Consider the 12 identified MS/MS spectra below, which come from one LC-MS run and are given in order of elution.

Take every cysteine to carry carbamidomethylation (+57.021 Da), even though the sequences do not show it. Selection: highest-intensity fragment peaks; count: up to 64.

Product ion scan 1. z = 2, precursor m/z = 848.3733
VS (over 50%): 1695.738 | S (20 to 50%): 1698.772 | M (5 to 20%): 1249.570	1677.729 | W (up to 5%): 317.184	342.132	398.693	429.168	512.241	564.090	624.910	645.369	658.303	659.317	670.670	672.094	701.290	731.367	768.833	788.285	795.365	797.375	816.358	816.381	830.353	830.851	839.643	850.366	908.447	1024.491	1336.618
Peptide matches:
#1 EETSPEDIHGM(ox)HAAR, 0.90
Error: +0.1 ppm | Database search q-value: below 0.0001
Labelled peaks: 658.303 -> y6 | 795.365 -> y7 | 908.447 -> y8 | 512.241 -> y9^2 | 1249.570 -> y11 | 788.285 -> b7 | 731.367 -> y7-CH4SO | 342.132 -> b3-H2O | 1695.738 -> precursor

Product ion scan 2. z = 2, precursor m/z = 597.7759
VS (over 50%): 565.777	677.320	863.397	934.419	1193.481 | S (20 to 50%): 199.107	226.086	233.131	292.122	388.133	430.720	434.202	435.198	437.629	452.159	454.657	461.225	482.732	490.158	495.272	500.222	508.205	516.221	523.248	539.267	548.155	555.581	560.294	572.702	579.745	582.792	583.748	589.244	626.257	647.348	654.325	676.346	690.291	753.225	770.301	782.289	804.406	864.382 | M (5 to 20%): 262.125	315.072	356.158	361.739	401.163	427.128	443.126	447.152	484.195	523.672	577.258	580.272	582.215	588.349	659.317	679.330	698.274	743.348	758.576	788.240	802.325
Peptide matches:
#1 M(ox)LADASGVSGDR, 0.90
Error: +2.2 ppm | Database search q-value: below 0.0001
Labelled peaks: 434.202 -> y4 | 677.320 -> y7 | 863.397 -> y9 | 934.419 -> y10 | 659.317 -> y7-H2O | 500.222 -> b5-H2O | 743.348 -> b8-H2O | 233.131 -> a2 | 565.777 -> precursor-CH4SO^2

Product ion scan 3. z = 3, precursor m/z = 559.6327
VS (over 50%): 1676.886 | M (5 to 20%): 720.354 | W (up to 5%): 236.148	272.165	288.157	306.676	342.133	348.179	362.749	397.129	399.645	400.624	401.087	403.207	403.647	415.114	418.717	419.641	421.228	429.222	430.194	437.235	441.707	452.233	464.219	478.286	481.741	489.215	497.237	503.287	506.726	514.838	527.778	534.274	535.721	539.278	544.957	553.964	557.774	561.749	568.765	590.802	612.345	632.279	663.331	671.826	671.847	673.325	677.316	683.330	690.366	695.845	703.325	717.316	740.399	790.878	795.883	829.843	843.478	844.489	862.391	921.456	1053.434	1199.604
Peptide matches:
#1 LIRNDQTVGSDFRR, 0.90
Error: +0.5 ppm | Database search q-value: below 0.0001
Labelled peaks: 478.286 -> y3 | 418.717 -> y7^2 | 612.345 -> b5 | 306.676 -> b5^2 | 740.399 -> b6 | 421.228 -> b7^2 | 1199.604 -> b11 | 288.157 -> y4-H2O^2 | 534.274 -> b10-NH3^2 | 1676.886 -> precursor

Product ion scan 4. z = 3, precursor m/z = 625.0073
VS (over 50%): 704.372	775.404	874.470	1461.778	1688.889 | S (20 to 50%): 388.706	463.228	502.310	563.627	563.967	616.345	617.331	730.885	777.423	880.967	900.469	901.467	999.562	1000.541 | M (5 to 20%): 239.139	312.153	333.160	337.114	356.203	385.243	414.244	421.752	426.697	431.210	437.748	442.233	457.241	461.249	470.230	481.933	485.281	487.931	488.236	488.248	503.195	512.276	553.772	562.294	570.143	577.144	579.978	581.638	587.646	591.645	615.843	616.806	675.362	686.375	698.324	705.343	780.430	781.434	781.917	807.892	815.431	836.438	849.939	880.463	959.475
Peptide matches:
#1 LAEVTEKEVVASDAQKR, 0.99
Error: +2.6 ppm | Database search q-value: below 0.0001
Labelled peaks: 502.310 -> y4 | 617.331 -> y5 | 704.372 -> y6 | 775.404 -> y7 | 874.470 -> y8 | 437.748 -> y8^2 | 615.843 -> y11^2 | 730.885 -> y13^2 | 780.430 -> y14^2 | 1688.889 -> y15 | 880.463 -> y16^2 | 900.469 -> b8 | 849.939 -> b16^2 | 414.244 -> y3-NH3 | 485.281 -> y4-NH3 | 836.438 -> y15-NH3^2 | 442.233 -> b8-NH3^2 | 488.236 -> int TEKE | 880.967 -> y16^2 isotope

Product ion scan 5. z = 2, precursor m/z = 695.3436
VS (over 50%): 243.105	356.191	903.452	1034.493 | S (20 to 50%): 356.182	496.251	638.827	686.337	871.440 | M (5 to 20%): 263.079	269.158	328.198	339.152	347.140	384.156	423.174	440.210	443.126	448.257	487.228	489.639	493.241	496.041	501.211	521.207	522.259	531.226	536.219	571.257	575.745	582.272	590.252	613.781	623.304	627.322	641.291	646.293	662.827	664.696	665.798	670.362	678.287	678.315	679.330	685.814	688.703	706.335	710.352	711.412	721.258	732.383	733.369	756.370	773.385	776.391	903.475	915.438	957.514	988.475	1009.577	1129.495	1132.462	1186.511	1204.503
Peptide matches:
#1 NQIMTAEGAVEAR, 0.90
Error: +0.6 ppm | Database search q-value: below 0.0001
Labelled peaks: 903.452 -> y9 | 1034.493 -> y10 | 243.105 -> b2 | 356.191 -> b3 | 487.228 -> b4 | 571.257 -> b5-NH3 | 328.198 -> a3 | 686.337 -> precursor-H2O^2

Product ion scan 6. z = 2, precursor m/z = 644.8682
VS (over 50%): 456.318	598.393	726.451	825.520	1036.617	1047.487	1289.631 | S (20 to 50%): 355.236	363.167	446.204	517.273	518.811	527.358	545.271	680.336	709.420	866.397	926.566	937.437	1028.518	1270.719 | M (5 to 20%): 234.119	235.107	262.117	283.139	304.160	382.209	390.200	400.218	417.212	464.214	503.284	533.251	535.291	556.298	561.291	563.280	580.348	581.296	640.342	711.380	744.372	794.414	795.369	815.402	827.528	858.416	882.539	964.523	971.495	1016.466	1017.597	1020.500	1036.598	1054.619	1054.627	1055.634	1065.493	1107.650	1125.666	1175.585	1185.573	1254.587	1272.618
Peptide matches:
#1 YAQTVQAAPLVK, 0.99
Error: +2.5 ppm | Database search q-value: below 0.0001
Labelled peaks: 456.318 -> y4 | 527.358 -> y5 | 598.393 -> y6 | 726.451 -> y7 | 825.520 -> y8 | 926.566 -> y9 | 1054.627 -> y10 | 1125.666 -> y11 | 235.107 -> b2 | 363.167 -> b3 | 464.214 -> b4 | 563.280 -> b5 | 709.420 -> y7-NH3 | 1036.617 -> y10-H2O | 518.811 -> y10-H2O^2 | 1107.650 -> y11-H2O | 446.204 -> b4-H2O | 545.271 -> b5-H2O | 744.372 -> b7-H2O | 815.402 -> b8-H2O | 535.291 -> a5 | 400.218 -> int AQTV
Probably mixed in: NFGIM(ox)AHIDAGK/2 at m/z 645.32, with 262.117 -> b2 | 390.200 -> y4 | 503.284 -> y5 | 640.342 -> y6 | 711.380 -> y7 | 858.416 -> y8 | 971.495 -> y9 | 1028.518 -> y10 | 1175.585 -> y11

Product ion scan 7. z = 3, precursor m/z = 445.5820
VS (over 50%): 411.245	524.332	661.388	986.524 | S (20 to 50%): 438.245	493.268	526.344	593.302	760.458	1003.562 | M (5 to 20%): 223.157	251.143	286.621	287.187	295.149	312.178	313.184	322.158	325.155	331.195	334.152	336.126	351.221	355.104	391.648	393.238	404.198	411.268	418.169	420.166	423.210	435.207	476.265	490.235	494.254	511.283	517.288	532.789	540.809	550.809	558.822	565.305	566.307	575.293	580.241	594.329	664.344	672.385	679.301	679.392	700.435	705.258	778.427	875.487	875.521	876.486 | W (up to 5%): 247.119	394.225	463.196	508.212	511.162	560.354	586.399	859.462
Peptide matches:
#1 FALQDVHIVHR, 0.99
Error: -1.0 ppm | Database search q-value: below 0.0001
Labelled peaks: 312.178 -> y2 | 411.245 -> y3 | 524.332 -> y4 | 661.388 -> y5 | 331.195 -> y5^2 | 760.458 -> y6 | 875.487 -> y7 | 438.245 -> y7^2 | 1003.562 -> y8 | 558.822 -> y9^2 | 594.329 -> y10^2 | 575.293 -> b5 | 295.149 -> y2-NH3 | 393.238 -> y3-H2O | 394.225 -> y3-NH3 | 986.524 -> y8-NH3 | 493.268 -> y8-H2O^2 | 876.486 -> y7 isotope

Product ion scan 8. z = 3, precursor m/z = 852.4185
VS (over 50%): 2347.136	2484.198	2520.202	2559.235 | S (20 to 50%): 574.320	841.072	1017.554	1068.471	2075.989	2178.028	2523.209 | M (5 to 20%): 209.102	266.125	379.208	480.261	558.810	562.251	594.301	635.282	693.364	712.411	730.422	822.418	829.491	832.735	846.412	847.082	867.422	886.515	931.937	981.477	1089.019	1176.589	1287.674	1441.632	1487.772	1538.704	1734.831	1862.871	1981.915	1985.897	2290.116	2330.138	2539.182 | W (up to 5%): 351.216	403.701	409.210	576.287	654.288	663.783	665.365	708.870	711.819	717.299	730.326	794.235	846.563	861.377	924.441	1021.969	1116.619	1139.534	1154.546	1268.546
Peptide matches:
#1 AHGLTNVEMDAEGNVMGVRPGTATK, 0.99
Error: +2.7 ppm | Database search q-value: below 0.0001
Labelled peaks: 574.320 -> y6 | 730.422 -> y7 | 829.491 -> y8 | 886.515 -> y9 | 1017.554 -> y10 | 1116.619 -> y11 | 558.810 -> y11^2 | 1287.674 -> y13 | 708.870 -> y14^2 | 1487.772 -> y15 | 867.422 -> y17^2 | 1862.871 -> y18 | 931.937 -> y18^2 | 981.477 -> y19^2 | 2075.989 -> y20 | 1089.019 -> y21^2 | 2290.116 -> y22 | 2347.136 -> y23 | 2484.198 -> y24 | 209.102 -> b2 | 266.125 -> b3 | 379.208 -> b4 | 480.261 -> b5 | 594.301 -> b6 | 693.364 -> b7 | 822.418 -> b8 | 1068.471 -> b10 | 1139.534 -> b11 | 1268.546 -> b12 | 1538.704 -> b15 | 1981.915 -> b19 | 1154.546 -> b23^2 | 712.411 -> y7-H2O | 2330.138 -> y23-NH3 | 576.287 -> b6-H2O | 654.288 -> b13-H2O^2 | 351.216 -> a4 | 846.412 -> precursor-H2O^3

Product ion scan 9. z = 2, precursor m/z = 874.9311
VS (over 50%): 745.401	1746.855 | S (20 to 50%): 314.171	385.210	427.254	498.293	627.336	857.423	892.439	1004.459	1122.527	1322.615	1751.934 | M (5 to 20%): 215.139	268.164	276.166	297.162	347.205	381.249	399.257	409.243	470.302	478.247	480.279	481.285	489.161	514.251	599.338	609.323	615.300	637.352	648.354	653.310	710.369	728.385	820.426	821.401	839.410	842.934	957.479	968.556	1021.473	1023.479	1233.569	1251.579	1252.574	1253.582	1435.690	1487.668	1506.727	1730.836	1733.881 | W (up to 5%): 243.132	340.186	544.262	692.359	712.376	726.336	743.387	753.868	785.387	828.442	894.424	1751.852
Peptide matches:
#1 EIAIAETEM(ox)PGLMATR, 0.99
Error: -0.5 ppm | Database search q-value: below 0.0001
Labelled peaks: 276.166 -> y2 | 347.205 -> y3 | 478.247 -> y4 | 648.354 -> y6 | 745.401 -> y7 | 892.439 -> y8 | 1021.473 -> y9 | 1122.527 -> y10 | 1251.579 -> y11 | 1322.615 -> y12 | 1435.690 -> y13 | 1506.727 -> y14 | 753.868 -> y14^2 | 243.132 -> b2 | 314.171 -> b3 | 427.254 -> b4 | 498.293 -> b5 | 627.336 -> b6 | 728.385 -> b7 | 857.423 -> b8 | 1004.459 -> b9 | 828.442 -> y8-CH4SO | 957.479 -> y9-CH4SO | 1233.569 -> y11-H2O | 409.243 -> b4-H2O | 480.279 -> b5-H2O | 609.323 -> b6-H2O | 710.369 -> b7-H2O | 839.410 -> b8-H2O | 215.139 -> a2 | 399.257 -> a4 | 599.338 -> a6 | 842.934 -> precursor-CH4SO^2 | 268.164 -> int PGL | 385.210 -> int AIAE | 1252.574 -> y11 isotope | 1253.582 -> y11 2nd isotope

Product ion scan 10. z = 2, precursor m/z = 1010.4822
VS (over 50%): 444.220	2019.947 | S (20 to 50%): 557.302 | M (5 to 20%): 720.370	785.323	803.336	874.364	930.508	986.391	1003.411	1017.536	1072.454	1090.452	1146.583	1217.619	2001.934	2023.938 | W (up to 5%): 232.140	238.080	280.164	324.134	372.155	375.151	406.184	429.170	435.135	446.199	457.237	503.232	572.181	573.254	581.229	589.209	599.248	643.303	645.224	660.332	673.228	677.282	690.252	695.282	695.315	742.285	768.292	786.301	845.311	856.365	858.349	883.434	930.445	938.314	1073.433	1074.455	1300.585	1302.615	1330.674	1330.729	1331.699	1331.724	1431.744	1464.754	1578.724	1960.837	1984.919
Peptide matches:
#1 ADANGCTLAESPIYLPDGR, 0.99
Error: +6.5 ppm | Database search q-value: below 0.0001
Labelled peaks: 232.140 -> y2 | 444.220 -> y4 | 557.302 -> y5 | 720.370 -> y6 | 930.508 -> y8 | 1017.536 -> y9 | 1146.583 -> y10 | 1217.619 -> y11 | 1330.674 -> y12 | 1431.744 -> y13 | 372.155 -> b4 | 429.170 -> b5 | 589.209 -> b6 | 690.252 -> b7 | 803.336 -> b8 | 874.364 -> b9 | 1003.411 -> b10 | 1090.452 -> b11 | 1300.585 -> b13 | 572.181 -> b6-NH3 | 673.228 -> b7-NH3 | 785.323 -> b8-H2O | 786.301 -> b8-NH3 | 856.365 -> b9-H2O | 986.391 -> b10-NH3 | 1072.454 -> b11-H2O | 1073.433 -> b11-NH3 | 2019.947 -> precursor

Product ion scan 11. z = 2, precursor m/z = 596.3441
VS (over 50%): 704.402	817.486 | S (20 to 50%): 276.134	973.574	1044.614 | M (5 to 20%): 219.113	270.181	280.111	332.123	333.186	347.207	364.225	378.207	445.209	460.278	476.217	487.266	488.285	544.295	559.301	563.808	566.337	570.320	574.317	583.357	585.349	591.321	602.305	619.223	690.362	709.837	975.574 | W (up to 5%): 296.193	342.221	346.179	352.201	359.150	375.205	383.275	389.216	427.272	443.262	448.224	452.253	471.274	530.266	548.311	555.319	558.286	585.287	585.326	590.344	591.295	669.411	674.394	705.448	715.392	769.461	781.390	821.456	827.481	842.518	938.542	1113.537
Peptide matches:
#1 FAGVILMEAIK, 0.99
Error: +0.3 ppm | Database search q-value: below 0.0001
Labelled peaks: 460.278 -> y4 | 591.321 -> y5 | 704.402 -> y6 | 817.486 -> y7 | 973.574 -> y9 | 1044.614 -> y10 | 219.113 -> b2 | 276.134 -> b3 | 375.205 -> b4 | 488.285 -> b5 | 583.357 -> b6-H2O | 347.207 -> a4 | 270.181 -> int GVI | 445.209 -> int LMEA

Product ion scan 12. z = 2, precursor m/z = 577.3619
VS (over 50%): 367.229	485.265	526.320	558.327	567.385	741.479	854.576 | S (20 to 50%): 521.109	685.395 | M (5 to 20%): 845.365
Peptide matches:
#1 LADILSLLAPK, 0.90
Error: -2.2 ppm | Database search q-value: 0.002
Labelled peaks: 741.479 -> y7 | 854.576 -> y8 | 526.320 -> b5

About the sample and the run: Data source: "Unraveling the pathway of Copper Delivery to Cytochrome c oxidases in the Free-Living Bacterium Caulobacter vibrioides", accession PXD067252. Sample: Caulobacter vibrioides NA1000. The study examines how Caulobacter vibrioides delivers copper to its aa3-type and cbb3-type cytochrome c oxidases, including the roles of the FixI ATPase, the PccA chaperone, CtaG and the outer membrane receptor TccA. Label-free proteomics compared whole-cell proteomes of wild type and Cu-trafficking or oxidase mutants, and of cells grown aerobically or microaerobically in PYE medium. Experimental condition: strain: NA1000; material: whole cells. The peptides come from proteins digested with trypsin. Acquired on timsTOF Pro.